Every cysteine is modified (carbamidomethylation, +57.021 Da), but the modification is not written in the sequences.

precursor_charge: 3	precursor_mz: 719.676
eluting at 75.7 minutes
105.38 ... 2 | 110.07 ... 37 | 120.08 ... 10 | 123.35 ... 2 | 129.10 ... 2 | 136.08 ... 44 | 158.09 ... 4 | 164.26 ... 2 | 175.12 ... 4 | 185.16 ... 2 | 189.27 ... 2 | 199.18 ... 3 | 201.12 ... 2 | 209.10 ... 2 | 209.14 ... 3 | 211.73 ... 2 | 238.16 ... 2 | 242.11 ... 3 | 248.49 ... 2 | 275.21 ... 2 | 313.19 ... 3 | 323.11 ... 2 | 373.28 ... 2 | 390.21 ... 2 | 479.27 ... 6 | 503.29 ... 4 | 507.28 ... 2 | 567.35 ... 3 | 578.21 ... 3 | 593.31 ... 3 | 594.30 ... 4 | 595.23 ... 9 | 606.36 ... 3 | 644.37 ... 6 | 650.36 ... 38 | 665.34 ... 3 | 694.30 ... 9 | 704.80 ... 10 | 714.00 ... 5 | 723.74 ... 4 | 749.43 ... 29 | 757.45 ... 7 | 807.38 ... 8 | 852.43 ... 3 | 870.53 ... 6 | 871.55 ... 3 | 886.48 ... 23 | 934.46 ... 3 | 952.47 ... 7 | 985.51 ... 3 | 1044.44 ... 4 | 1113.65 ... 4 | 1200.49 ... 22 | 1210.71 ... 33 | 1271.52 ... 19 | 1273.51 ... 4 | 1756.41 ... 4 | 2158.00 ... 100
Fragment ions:
y(1) 175.12
y(3) 390.21
y(4) 503.29
y(5) 650.36
y(6) 749.43
y(7) 886.48
y(8) 2+ 479.27
y(10) 2+ 594.30
b(4) 595.23
b(5) 694.30
b(6) 807.38
b(9) 1200.49
b(10) 1271.52
b(11) 2+ 704.80
y(1)-NH3 158.09
b(4)-NH3 578.21
precursor-NH3 3+ 714.00
internal AH 209.10
imm. H 110.07
imm. F 120.08
imm. Y 136.08
Call: RCYDVLYDDAHVFLQSR
Conf.: 0.99
Other contenders: none
Modified residues: only the fixed ones; Elemental formula: C95H141N27O29S; Calculated mass: 2156.0109 Da; Explained intensity: 54%; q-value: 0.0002; From protein: Male fertility factor kl3 (kl-3, A8Y5B7); Protein positions: 2397-2413; Organism: Drosophila melanogaster

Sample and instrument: The origin of the sample is Drosophila melanogaster. The sample: strain: w1118; material: sperm from seminal vesicles; time: 7 days old; medium: cornmeal medium. Enzyme used for proteolysis: trypsin. The measurements were made on Q Exactive.